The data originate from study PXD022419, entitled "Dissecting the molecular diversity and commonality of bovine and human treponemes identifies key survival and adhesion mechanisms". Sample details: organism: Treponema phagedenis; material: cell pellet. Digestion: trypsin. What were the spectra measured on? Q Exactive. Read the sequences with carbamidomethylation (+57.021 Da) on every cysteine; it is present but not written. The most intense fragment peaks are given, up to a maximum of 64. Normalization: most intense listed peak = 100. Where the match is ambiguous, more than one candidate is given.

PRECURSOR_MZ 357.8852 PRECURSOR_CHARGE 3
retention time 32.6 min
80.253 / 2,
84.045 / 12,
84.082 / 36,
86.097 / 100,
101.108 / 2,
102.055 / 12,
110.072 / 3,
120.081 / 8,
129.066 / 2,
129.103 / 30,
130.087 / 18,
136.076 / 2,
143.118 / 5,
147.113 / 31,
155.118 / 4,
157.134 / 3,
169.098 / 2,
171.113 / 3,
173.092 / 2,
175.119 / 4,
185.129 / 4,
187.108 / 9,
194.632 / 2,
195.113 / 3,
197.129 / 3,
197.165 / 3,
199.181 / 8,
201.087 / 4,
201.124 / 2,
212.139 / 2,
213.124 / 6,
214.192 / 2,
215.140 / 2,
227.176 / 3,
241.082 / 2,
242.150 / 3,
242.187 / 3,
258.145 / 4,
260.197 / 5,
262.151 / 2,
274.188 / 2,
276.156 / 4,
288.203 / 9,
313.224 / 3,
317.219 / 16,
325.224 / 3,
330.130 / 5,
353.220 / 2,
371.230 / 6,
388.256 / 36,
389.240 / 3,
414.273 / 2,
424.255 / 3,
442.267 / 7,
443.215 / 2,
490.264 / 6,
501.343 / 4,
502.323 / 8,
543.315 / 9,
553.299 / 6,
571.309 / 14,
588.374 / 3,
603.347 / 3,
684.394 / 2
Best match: KIAEEIAGIK
Posterior probability: 0.99
Mass error: +0.2 ppm; Intensity explained: 78%; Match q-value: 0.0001; Protein: Uncharacterized protein (FUT82_10830, A0A0B7GVH1); Precursor neutral mass: 1070.634 Da; Order not fixed by the main ion series: K1-I2
Annotation: 84.045 imm E-H2O; 84.082 imm K-NH3; 86.097 imm L/I; 101.108 a1; 102.055 imm E; 129.066 AG internal; 129.103 y1-H2O; 130.087 y1-NH3; 143.118 GI-CO internal; 147.113 y1; 157.134 IA-CO internal; 171.113 GI internal; 173.092 AE-CO internal; 185.129 IA internal; 194.632 y4++; 201.087 AE internal; 213.124 b4-NH3++; 214.192 a2; 242.150 IAG internal; 242.187 b2; 260.197 y2; 313.224 b3; 317.219 y3; 330.130 AEE internal; 371.230 y4-NH3; 388.256 y4; 414.273 a4; 424.255 b4-H2O; 442.267 b4; 443.215 IAEE internal; 501.343 y5; 543.315 a5; 553.299 b5-H2O; 571.309 b5; 684.394 b6